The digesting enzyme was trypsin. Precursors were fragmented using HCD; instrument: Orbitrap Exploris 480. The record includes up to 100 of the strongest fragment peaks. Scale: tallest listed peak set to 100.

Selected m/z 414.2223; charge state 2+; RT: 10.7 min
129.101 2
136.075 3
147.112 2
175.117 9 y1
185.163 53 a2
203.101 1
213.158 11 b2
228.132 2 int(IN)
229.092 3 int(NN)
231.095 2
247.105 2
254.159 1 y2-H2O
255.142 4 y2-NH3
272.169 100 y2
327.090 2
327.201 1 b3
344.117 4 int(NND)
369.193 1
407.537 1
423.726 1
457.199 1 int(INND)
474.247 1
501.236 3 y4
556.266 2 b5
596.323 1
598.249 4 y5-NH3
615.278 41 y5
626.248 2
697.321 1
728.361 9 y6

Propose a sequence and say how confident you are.
VINNDPR, 0.98

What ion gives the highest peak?
m/z 272.169 corresponds to y2, i.e. the last 2 residues (PR), charge 1+.

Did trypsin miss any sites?
Count: 0.